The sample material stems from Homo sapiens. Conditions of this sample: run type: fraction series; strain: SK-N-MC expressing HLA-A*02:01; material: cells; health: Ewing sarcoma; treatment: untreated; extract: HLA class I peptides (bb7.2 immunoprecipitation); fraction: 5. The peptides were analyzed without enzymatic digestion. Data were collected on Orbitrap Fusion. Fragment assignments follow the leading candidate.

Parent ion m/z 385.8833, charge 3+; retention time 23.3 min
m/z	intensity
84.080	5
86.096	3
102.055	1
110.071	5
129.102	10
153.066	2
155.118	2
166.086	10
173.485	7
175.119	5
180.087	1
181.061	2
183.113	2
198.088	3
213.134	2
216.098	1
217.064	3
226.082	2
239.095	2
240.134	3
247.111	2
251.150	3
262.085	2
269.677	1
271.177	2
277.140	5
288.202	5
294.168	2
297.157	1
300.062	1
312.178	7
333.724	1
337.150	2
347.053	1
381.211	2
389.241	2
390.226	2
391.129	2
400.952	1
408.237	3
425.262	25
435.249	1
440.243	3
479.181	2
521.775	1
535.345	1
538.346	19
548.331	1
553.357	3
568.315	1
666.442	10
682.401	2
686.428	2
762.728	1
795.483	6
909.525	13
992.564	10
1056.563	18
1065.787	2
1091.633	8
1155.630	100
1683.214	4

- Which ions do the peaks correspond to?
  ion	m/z
y2 +RL	288.202
y3 +H	425.262
y3(2+)	213.134
y4 +L	538.346
y4(2+)	269.677
y5 +K	666.442
y5(2+)	333.724
y6 +E	795.483
y7 +N	909.525
y8 +M[Oxidation]	1056.563
b2 +VM[Oxidation]	247.111
y2-17	271.177
y3-17	408.237
y6-18(2+)	389.241
y8-64	992.564
b2-64	183.113
b3-64	297.157
precursor	1155.630
M[Oxidation]NE internal	391.129
KLHR internal	535.345
K-17 immonium	84.080
L/I immonium	86.096
E immonium	102.055
H immonium	110.071

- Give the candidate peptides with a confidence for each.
  VM[Oxidation]NEKLHRL
P(correct): 0.99
Other candidates: n/a

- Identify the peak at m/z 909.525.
  For m/z 909.525, the assignment is y7: the last 7 residues (NEKLHRL), charge 1+.

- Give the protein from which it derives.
  Connector enhancer of kinase suppressor of ras 2 (CNKSR2, Q8WXI2), residues 947 to 955.